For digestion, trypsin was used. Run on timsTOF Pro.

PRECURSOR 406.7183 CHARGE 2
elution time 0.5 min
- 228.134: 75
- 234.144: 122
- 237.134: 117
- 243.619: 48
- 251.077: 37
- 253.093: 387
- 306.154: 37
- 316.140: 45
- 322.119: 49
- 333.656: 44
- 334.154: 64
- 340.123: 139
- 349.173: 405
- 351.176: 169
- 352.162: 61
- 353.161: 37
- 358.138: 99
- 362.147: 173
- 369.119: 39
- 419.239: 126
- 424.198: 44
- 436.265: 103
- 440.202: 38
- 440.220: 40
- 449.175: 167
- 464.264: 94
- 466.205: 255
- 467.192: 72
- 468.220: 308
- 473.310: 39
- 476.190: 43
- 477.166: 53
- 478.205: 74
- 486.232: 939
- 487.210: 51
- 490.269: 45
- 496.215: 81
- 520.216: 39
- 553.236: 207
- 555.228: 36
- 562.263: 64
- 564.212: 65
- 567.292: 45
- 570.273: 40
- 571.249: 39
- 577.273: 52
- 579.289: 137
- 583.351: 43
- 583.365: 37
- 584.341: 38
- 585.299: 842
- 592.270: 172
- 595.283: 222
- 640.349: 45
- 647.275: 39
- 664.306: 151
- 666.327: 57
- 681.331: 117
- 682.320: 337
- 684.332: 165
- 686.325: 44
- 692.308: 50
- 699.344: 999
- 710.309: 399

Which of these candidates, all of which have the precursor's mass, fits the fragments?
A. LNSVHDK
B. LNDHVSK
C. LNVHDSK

C
The number of matched b and y ions is 4 for A, 6 for B and 10 for C.

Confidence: confident
Explained peaks:
ion	m/z
b2	228.134
y2	234.144
internal VH	237.134
y4 2+	243.619
internal HD	253.093
y3	349.173
internal NVH	351.176
internal VHD	352.162
a4	436.265
b4	464.264
internal NVHD	466.205
y4-H2O	468.220
y4	486.232
b5-NH3	562.263
y5-H2O	567.292
b5	579.289
y5	585.299
b6	666.327
y6-H2O	681.331
y6-NH3	682.320
y6	699.344